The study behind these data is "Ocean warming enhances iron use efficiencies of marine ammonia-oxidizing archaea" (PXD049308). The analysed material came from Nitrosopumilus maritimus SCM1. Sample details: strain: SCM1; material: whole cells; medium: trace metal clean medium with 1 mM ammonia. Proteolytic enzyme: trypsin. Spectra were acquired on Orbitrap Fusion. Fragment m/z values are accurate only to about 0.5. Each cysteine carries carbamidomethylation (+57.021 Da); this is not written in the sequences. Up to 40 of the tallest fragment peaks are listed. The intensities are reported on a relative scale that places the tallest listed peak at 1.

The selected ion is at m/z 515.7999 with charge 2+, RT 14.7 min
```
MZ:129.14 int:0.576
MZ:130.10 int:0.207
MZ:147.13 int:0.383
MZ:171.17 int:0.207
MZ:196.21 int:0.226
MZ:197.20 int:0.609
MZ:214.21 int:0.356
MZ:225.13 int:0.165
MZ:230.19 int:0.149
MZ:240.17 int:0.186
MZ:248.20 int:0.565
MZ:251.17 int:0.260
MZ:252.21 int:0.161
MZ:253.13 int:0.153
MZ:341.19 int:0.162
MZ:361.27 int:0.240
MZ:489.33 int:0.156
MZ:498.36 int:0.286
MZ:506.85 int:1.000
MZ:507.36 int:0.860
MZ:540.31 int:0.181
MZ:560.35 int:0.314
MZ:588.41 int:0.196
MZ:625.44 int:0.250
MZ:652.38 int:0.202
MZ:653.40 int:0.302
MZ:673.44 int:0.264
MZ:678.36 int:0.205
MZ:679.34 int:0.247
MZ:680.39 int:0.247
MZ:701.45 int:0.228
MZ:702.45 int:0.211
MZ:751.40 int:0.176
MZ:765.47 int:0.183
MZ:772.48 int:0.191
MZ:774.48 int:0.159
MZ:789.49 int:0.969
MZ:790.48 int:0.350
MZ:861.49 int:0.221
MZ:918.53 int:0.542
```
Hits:
1) QLSNNLLTK	99%
Chemical formula: C44H79N13O15; Calculated mass: 1029.5819 Da; Share of listed intensity explained: 50%; Cleavages seen: 6 of 8; Protein match: Uncharacterized protein (Nmar_1158, A9A5P9); Protein positions: 378-386; Observed mass: 1029.585 Da; Order taken from the database: Q1-L2, N5-L6
Identified fragments: y1 (147.13); y2 (248.20); y3 (361.27); y5 (588.41); y6 (702.45); y7 (789.49); y1-18 (129.14); y2-18 (230.19); y7-17 (772.48); b2-17 (225.13); b5-17 (540.31); b6-18 (652.38); b6-17 (653.40); b7-18 (765.47); a2 (214.21); p-18(2+) (506.85); y7 isotope (790.48)